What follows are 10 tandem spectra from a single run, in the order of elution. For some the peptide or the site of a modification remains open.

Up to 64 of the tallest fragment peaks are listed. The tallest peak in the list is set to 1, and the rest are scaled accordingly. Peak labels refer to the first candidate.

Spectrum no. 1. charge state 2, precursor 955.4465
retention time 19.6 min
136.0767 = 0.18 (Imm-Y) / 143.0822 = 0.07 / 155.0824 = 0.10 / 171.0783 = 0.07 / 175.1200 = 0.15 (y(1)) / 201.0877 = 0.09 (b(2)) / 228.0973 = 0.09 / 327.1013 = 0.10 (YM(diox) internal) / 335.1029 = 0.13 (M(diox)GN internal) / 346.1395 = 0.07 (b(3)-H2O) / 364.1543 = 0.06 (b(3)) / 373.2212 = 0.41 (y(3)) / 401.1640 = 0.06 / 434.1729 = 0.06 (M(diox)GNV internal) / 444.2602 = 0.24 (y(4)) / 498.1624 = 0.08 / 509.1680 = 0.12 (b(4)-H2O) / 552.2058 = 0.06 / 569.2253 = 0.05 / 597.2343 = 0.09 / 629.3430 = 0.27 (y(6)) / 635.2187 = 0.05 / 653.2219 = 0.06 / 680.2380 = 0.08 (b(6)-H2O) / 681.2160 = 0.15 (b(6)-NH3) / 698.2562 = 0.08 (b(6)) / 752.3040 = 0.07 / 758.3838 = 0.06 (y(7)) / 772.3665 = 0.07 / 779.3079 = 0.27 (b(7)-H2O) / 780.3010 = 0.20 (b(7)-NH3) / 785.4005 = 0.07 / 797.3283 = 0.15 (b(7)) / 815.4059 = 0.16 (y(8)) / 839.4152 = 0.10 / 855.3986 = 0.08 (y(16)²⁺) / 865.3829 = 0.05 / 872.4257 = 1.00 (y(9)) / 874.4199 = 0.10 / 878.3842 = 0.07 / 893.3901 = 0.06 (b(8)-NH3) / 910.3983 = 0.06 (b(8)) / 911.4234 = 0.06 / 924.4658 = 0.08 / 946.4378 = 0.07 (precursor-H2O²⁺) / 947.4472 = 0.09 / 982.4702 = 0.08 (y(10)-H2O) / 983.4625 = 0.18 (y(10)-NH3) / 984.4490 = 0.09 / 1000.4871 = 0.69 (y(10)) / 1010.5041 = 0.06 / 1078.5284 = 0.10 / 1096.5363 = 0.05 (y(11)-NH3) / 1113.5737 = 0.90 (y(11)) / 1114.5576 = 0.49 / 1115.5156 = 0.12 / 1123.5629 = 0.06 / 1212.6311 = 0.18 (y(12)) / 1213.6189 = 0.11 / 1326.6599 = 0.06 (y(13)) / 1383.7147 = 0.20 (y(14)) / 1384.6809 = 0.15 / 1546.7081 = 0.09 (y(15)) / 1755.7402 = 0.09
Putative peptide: EAYM(diox)GNVLQGGEGQAPTR
Match probability: 90%

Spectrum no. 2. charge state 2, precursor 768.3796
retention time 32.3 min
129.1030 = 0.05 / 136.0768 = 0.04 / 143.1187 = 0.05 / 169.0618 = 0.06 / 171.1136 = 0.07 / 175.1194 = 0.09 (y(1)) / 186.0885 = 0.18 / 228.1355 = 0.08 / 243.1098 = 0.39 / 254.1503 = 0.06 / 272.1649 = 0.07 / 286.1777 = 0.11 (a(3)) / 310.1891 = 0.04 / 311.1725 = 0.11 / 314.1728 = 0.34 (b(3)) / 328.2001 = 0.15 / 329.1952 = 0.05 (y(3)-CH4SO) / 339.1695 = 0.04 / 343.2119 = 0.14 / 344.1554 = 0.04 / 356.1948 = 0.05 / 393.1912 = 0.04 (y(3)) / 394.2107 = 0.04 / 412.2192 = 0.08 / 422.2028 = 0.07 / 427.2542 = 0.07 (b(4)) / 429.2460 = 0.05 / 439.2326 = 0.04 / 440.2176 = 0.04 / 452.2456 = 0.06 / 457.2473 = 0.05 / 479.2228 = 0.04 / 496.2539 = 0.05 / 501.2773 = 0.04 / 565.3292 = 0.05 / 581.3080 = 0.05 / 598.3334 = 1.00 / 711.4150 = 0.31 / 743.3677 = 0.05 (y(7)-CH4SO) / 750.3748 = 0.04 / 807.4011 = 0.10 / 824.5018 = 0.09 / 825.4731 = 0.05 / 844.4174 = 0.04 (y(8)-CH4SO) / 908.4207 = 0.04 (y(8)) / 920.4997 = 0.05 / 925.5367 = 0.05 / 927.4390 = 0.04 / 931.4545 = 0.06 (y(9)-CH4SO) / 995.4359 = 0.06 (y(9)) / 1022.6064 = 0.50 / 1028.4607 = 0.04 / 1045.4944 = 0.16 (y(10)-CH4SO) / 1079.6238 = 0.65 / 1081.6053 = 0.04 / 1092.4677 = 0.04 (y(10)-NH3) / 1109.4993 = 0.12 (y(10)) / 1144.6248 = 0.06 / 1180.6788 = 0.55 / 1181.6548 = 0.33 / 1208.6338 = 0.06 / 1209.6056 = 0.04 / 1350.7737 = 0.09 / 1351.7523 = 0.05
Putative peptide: (fo)-TALINSTGEEVAM(ox)R
Match probability: 35%
Alternative assignments: something unlisted [65%]

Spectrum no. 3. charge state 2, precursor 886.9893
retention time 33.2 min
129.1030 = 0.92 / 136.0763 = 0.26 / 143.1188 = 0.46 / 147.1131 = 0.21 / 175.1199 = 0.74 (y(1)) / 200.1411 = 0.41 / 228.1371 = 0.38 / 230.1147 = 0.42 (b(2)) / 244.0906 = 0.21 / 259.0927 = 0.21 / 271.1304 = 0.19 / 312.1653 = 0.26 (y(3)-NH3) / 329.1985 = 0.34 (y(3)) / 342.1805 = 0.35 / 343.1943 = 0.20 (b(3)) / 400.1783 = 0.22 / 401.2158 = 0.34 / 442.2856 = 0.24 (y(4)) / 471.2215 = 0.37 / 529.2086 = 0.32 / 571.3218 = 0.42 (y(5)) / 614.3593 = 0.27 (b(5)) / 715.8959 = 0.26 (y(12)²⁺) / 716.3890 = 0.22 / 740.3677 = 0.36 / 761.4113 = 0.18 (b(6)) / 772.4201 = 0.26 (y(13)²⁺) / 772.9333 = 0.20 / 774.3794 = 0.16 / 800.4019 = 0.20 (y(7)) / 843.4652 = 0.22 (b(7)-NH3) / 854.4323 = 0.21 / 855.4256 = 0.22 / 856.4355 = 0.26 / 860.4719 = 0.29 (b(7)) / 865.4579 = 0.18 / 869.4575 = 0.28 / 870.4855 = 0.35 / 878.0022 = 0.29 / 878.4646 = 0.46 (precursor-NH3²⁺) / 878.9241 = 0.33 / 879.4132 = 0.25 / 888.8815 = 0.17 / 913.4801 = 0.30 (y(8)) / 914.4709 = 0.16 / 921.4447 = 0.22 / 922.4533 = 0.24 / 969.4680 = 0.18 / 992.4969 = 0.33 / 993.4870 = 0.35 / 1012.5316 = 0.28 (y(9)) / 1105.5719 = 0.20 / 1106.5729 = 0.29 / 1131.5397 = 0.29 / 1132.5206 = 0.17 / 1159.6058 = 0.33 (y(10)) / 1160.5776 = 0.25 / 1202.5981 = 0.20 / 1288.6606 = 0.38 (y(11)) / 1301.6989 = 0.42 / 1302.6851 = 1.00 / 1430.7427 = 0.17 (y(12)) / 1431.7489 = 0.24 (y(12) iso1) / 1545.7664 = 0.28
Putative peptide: TQLK(me)EFVLNDELPGR
Match probability: 80%
Alternative assignments: TQLKE(me)FVLNDELPGR [10%]

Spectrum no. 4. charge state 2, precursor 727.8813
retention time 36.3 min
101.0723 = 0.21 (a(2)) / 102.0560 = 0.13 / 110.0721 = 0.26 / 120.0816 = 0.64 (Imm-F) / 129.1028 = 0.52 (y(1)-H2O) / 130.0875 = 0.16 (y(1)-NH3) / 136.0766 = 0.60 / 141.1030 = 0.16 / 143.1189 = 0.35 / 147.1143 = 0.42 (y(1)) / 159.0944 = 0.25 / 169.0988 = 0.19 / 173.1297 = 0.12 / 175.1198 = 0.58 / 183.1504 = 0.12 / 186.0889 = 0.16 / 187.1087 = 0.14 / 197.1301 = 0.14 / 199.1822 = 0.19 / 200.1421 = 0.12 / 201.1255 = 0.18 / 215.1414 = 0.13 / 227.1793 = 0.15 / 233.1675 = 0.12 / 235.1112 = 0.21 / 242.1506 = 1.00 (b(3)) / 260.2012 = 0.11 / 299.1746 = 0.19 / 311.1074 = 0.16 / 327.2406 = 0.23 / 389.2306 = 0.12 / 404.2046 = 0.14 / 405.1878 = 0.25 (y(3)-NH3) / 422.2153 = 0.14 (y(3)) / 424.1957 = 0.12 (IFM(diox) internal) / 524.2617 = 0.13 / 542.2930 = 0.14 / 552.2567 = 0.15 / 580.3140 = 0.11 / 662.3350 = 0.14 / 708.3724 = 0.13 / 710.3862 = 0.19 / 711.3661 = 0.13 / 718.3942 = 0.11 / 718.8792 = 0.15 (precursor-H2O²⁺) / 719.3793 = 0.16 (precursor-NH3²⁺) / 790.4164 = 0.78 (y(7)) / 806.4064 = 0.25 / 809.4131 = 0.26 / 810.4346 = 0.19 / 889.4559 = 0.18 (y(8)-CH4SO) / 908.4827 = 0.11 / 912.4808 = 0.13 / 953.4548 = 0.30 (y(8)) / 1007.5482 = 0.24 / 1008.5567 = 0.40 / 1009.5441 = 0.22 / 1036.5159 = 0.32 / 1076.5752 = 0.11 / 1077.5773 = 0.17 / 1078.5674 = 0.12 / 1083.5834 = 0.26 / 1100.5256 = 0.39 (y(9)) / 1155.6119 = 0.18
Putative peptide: AGLIFM(diox)PGTIQM(ox)K
Match probability: 35%
Alternative assignments: something unlisted [65%]

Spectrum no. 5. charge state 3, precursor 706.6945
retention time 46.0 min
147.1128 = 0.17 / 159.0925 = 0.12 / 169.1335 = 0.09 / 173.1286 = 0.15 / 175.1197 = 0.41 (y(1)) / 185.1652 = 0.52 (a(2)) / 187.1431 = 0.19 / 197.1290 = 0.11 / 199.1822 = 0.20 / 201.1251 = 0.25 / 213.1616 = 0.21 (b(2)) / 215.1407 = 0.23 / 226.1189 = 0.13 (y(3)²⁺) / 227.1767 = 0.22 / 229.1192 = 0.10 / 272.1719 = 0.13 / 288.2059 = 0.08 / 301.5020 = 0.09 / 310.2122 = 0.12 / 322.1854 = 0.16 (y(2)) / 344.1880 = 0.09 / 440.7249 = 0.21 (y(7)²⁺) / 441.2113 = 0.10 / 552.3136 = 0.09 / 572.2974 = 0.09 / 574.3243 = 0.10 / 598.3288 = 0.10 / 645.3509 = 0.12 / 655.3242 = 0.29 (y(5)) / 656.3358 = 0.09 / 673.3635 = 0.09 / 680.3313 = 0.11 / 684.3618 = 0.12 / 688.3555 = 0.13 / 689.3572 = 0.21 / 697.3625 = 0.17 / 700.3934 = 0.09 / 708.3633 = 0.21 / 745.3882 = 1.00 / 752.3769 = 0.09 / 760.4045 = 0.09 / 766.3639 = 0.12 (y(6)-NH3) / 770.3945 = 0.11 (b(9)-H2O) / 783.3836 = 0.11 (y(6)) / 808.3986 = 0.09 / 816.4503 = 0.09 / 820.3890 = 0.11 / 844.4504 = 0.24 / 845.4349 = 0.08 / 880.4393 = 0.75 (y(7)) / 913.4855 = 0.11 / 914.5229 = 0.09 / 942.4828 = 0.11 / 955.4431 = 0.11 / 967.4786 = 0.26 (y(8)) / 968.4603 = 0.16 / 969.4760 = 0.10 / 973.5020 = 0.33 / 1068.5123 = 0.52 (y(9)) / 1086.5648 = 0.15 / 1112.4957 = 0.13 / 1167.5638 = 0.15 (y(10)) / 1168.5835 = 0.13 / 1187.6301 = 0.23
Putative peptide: VISSGSVASYVTSPQGFQ(deam)FR
Match probability: 95%

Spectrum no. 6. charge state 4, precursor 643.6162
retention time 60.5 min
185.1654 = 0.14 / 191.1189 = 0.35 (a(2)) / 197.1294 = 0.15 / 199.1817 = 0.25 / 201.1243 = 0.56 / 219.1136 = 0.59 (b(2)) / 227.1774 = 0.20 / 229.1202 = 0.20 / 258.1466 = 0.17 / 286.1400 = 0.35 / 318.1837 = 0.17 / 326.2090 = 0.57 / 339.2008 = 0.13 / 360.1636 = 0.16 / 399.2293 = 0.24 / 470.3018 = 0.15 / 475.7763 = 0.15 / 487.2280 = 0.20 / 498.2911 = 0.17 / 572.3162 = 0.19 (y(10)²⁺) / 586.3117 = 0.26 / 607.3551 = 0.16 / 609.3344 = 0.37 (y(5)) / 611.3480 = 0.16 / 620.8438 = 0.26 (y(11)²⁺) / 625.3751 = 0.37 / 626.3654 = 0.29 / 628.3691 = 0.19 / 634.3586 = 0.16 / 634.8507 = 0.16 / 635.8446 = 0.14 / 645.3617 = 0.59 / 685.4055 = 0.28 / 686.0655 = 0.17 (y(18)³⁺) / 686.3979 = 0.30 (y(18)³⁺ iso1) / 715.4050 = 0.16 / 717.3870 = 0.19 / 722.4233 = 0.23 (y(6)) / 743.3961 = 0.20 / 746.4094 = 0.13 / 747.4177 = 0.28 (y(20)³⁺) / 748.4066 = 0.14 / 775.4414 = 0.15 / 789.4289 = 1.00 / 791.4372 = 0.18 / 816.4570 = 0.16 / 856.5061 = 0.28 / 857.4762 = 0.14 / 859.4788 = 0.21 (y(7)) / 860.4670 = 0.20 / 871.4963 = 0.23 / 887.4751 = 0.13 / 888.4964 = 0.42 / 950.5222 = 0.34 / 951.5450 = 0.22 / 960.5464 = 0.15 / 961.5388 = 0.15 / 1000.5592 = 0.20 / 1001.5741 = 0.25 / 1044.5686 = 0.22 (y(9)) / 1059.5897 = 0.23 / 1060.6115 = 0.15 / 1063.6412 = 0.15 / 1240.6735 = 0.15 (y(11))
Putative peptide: FALPSPQH(cam)ILGLPVGQHIYLSAR
Match probability: 30%
Alternative assignments: something unlisted [70%]

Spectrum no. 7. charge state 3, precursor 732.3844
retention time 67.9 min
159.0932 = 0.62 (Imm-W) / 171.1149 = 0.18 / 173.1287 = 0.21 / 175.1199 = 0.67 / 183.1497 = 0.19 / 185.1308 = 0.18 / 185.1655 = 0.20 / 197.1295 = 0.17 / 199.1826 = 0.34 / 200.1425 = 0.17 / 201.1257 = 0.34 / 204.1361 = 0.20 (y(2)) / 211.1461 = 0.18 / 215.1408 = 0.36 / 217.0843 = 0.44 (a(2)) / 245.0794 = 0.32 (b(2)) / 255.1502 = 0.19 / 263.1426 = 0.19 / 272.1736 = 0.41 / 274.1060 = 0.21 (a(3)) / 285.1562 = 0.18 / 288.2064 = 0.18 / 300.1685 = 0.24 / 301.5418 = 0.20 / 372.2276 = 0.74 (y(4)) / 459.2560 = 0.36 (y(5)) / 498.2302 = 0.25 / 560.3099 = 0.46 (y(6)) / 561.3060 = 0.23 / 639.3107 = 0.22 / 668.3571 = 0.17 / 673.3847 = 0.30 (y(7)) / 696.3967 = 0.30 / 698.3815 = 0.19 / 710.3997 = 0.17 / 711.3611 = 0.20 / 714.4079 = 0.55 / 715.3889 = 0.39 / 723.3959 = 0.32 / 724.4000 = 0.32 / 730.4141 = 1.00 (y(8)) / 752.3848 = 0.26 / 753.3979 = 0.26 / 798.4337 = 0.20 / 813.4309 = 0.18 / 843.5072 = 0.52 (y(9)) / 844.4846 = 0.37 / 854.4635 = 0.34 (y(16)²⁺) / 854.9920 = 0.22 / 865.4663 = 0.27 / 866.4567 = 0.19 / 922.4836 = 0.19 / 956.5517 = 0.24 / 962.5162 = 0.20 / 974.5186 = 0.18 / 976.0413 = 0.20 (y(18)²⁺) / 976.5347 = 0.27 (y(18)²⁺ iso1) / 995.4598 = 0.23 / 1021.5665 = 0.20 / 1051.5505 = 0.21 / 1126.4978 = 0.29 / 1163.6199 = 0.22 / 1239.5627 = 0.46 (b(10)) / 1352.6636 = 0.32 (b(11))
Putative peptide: DEGWLAEH(cam)MLILGITSPAGK
Match probability: 50%
Alternative assignments: DEGWLAE(cam)HMLILGITSPAGK [15%]; DEGWLAEHM(cam)LILGITSPAGK [5%]; something unlisted [30%]

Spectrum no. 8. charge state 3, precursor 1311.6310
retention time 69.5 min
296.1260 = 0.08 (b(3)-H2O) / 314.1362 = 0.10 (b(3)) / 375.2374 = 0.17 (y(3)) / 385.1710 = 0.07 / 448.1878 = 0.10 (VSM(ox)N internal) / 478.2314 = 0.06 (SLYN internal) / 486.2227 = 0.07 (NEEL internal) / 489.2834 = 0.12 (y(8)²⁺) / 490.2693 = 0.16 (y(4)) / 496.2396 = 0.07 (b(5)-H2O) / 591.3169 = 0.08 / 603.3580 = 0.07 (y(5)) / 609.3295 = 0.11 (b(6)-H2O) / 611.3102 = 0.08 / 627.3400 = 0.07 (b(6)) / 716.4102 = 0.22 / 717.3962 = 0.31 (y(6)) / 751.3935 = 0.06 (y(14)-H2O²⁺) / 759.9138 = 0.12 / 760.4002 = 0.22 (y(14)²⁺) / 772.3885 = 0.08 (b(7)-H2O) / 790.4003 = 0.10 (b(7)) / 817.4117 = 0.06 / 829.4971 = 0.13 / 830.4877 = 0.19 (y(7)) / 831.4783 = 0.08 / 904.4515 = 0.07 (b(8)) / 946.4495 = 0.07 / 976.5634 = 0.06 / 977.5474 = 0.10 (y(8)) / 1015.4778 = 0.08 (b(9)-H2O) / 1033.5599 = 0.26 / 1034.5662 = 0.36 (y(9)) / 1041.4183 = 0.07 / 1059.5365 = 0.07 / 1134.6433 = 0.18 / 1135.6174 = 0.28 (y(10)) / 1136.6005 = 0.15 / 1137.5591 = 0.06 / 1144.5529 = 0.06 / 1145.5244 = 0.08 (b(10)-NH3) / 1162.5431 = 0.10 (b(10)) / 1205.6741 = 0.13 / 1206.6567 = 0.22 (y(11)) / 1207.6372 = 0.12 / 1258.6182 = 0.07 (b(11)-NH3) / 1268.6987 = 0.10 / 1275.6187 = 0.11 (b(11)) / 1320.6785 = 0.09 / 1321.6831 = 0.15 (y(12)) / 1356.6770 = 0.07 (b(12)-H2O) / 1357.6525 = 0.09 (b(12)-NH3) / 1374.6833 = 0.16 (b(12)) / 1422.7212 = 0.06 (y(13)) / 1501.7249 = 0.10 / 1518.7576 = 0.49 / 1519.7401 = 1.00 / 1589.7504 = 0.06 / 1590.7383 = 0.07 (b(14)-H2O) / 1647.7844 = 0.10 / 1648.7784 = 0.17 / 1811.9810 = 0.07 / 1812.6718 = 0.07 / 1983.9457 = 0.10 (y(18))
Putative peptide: ESPLSLYNEELVSM(ox)NVQGDYEPTDATGFININ(deam)SLR
Match probability: 85%
Alternative assignments: ESPLSLYNEELVSM(ox)NVQGDYEPTDATGFIN(deam)INSLR [10%]

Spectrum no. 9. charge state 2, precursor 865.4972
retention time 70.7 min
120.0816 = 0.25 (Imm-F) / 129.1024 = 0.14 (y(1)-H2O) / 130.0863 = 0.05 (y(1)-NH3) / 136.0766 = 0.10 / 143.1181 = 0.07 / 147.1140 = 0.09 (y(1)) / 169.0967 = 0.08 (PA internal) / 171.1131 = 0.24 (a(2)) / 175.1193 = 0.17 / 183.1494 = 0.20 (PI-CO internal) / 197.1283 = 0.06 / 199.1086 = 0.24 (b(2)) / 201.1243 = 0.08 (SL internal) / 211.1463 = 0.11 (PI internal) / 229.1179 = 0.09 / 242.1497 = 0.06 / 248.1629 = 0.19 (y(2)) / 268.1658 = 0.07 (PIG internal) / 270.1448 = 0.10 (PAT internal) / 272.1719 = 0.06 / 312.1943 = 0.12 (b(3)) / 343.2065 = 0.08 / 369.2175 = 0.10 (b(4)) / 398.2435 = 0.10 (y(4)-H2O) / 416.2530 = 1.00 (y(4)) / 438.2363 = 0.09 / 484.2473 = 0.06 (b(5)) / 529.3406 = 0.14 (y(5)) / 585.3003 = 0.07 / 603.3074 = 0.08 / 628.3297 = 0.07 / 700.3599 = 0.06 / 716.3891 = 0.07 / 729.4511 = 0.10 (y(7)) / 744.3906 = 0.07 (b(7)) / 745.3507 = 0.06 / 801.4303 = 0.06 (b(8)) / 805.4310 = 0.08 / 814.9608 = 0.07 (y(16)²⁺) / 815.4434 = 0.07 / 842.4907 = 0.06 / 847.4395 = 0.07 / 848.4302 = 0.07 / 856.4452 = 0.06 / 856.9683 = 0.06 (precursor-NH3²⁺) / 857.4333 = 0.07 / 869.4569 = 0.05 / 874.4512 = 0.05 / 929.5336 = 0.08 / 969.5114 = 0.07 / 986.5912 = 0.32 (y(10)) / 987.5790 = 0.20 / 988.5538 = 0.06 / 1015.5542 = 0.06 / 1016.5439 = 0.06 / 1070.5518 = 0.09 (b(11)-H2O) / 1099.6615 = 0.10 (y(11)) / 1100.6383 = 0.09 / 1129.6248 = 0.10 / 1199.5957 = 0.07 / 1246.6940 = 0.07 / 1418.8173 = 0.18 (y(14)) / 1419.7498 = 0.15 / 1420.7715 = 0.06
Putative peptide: TPIGS(fo)FLGSLSLLPATK
Match probability: 80%
Alternative assignments: something unlisted [20%]

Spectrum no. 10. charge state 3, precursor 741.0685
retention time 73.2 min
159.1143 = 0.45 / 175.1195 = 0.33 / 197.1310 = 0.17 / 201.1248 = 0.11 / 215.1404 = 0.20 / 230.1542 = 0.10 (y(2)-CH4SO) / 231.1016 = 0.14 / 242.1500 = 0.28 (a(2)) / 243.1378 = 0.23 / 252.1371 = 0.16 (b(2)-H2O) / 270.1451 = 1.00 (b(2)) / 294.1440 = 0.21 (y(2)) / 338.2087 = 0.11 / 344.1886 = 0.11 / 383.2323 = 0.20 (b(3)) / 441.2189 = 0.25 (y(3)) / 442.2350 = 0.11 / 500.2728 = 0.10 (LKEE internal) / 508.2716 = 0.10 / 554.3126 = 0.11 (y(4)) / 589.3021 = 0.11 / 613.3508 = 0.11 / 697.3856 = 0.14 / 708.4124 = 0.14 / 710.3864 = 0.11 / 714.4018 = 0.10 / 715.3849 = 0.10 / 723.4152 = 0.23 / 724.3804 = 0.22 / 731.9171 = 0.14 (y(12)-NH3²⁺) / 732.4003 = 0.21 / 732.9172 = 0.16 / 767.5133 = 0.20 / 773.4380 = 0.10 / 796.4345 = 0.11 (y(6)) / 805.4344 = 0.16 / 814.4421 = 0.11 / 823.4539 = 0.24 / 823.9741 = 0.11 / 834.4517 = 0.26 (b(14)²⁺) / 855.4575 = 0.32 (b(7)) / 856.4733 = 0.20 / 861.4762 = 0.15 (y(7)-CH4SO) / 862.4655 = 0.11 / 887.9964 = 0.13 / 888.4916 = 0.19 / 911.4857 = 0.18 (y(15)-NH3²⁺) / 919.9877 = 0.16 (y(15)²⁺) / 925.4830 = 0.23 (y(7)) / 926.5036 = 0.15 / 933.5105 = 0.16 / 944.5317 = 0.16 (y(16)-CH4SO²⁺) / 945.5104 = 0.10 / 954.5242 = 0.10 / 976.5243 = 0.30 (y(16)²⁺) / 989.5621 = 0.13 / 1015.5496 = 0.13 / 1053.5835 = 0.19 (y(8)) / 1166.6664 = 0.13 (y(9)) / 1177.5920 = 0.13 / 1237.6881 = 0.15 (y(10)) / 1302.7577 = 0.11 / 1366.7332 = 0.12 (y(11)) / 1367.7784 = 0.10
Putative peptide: (fo)-LQLETEIEALKEELLFM(ox)K
Match probability: 85%
Alternative assignments: something unlisted [15%]

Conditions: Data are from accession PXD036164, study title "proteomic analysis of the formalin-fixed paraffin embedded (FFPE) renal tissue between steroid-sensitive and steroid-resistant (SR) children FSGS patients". The sample originates from Homo sapiens. FFPE sections deparaffinized (xylene, ethanol series), lysed/reduced/alkylated at 99°C, trypsin digested, C18 desalted; EASY-nLC 1200 C18 75 min gradient on Q Exactive HF-X, DDA, HCD. Sample conditions: material: kidney biopsy, formalin-fixed paraffin-embedded; clinical group: focal segmental glomerulosclerosis (children). Proteolysis: trypsin. MS2 fragmentation method: HCD.